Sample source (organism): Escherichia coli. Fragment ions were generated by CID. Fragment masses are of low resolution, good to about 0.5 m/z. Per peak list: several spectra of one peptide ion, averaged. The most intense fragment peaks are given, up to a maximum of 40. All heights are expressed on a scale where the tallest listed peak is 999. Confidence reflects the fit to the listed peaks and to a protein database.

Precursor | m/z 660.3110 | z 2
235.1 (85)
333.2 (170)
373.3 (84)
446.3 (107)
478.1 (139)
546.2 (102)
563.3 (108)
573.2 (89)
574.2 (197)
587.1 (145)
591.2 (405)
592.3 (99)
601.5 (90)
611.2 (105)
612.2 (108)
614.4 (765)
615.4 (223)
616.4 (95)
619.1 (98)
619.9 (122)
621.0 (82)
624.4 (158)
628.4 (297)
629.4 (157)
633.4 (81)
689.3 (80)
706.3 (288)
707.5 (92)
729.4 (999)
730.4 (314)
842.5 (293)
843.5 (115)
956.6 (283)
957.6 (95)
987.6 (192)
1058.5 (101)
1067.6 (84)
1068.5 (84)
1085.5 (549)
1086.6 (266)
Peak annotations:
- 333.2: y3
- 446.3: y4
- 614.4: y6
- 729.4: y7
- 842.5: y8
- 956.6: y9
- 1085.5: y10
- 235.1: b2
- 478.1: b4
- 591.2: b5
- 706.3: b6
- 987.6: b9
- 1058.5: b10
- 1067.6: y10-18
- 1068.5: y10-17
- 573.2: b5-18
- 574.2: b5-17
- 689.3: b6-17
- 563.3: a5
- 592.3: b5 isotope
- 615.4: y6 isotope
- 730.4: y7 isotope
- 843.5: y8 isotope
- 957.6: y9 isotope
- 1086.6: y10 isotope
Leading candidate: SM(ox)ENIDPALADK [confident]
PTMs: oxidation on M2
Calculated monoisotopic mass: 1318.6075 Da
Bonds covered: 8 of 11